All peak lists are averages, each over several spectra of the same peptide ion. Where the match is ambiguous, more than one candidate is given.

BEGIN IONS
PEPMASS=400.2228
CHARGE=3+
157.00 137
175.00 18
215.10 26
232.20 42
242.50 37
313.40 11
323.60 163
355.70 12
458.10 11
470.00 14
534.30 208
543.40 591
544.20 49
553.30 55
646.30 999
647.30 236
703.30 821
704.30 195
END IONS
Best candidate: IERPGVGDVTR [95%]
PTMs: none
Share of listed intensity explained: 95%
Cleavages seen: 3 of 10
From protein: Formyl-CoA:oxalate CoA-transferase (frc, P69902)
Location: 36-46
Species: Escherichia coli
Order taken from the database: E2-P4, V6-R11
Interpreted peaks:
- 157.00: y1-H2O
- 215.10: a2
- 323.60: y6++
- 534.30: y10-H2O++
- 543.40: y10++
- 553.30: b5
- 646.30: y6
- 647.30: y6 isotope
- 703.30: y7
- 704.30: y7 isotope

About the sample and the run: Species sampled: Escherichia coli. Peptide fragmentation: CID. Fragments were measured at unit resolution, so match them within 0.5 m/z.